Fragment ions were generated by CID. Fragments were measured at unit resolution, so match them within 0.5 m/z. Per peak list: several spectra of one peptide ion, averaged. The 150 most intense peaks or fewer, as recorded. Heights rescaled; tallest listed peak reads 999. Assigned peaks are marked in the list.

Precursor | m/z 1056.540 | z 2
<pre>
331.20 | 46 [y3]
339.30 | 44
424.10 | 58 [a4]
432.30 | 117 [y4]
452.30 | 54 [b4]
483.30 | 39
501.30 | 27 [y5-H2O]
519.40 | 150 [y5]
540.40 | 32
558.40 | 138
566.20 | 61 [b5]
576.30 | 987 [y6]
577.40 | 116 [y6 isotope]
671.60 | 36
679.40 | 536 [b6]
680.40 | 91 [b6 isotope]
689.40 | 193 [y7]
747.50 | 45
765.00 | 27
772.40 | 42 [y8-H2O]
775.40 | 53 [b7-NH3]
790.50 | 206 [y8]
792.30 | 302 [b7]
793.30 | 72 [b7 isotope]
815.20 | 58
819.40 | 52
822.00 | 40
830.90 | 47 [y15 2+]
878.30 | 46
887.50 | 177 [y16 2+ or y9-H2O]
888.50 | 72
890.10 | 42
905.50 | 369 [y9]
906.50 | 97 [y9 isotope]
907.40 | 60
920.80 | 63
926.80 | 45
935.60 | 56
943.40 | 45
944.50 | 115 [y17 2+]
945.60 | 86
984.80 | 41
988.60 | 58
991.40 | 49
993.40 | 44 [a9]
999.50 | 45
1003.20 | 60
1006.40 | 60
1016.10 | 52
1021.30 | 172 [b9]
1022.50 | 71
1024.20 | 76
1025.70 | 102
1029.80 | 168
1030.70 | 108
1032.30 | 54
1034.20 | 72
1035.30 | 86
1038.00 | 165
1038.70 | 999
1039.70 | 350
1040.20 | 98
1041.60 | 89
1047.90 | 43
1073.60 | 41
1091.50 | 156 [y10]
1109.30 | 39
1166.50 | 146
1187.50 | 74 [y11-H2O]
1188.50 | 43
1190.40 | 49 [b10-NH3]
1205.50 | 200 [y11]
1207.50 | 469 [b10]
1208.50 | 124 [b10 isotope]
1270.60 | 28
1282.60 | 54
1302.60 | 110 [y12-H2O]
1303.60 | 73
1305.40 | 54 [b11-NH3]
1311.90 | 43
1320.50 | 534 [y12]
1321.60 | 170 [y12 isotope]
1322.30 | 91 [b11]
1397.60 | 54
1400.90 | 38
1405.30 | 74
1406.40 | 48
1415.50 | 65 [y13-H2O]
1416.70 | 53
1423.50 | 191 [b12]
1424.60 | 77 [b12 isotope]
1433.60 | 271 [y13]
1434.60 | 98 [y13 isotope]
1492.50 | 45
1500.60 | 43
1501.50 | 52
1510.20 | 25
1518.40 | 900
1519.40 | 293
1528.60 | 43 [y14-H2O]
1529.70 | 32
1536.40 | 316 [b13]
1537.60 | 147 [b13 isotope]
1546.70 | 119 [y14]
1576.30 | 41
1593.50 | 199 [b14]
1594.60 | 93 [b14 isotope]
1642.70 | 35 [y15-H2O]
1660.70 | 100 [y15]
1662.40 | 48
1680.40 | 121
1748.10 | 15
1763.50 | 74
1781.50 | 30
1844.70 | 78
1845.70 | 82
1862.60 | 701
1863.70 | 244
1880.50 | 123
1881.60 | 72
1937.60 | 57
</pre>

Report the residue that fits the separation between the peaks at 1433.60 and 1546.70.
Gap: 113.10 | Match: leucine or isoleucine (L/I) | Residue mass: 113.08

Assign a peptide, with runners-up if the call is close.
Q[-17.0265]LNLNLLDNWDTLGSTVGR, 99%

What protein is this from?
Apolipoprotein A-I (Apoa1, P04639), residues 64 to 82.